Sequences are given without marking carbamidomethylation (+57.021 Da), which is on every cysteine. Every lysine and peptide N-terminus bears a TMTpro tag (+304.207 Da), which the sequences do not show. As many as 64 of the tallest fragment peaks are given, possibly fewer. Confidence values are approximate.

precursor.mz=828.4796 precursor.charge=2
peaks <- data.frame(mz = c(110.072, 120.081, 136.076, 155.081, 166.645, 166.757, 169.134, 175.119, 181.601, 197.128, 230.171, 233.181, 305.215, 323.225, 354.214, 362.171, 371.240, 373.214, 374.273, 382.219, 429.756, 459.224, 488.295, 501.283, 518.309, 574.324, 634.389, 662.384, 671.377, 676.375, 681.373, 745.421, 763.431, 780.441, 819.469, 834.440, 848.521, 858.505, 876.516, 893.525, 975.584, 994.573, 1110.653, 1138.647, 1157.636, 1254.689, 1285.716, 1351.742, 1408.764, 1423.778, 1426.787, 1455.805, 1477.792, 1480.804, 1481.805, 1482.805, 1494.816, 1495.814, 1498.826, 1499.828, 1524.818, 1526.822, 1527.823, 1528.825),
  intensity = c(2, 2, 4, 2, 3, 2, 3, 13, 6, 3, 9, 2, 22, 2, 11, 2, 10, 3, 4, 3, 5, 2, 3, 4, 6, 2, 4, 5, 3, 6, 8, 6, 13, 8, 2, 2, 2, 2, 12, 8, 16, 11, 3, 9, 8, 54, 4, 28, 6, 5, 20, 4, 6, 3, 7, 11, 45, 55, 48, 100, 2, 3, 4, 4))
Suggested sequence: PPYTIVYFPVR, 99%
Error: +2.3 ppm
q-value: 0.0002
Protein: Glutathione S-transferase P 1 (Gstp1, P19157)
Protein's organism: Mus musculus
Precursor neutral mass: 1654.945 Da
Stretches of unproven order: P9-V10
Ion assignments:
120.081 imm. F
136.076 imm. Y
175.119 y1
305.215 whole tag
354.214 y3-NH3
362.171 int(PYT)
371.240 y3
374.273 a1
501.283 y4-NH3
518.309 y4
574.324 int(PYTIV)
634.389 a3
662.384 b3
681.373 y5
745.421 b4-H2O
763.431 b4
780.441 y6
819.469 parent-H2O^2
848.521 a5
858.505 b5-H2O
876.516 b5
893.525 y7
975.584 b6
994.573 y8
1110.653 a7
1138.647 b7
1157.636 y9
1254.689 y10
1285.716 b8

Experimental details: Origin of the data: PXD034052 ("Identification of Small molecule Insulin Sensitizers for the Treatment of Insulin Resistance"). The sample was obtained from Mus musculus. The sample: multiplex: pooled TMTpro-16plex channels of mixed experimental conditions. Cleavage enzyme: trypsin. Spectra from Orbitrap Eclipse, fragmentation method HCD.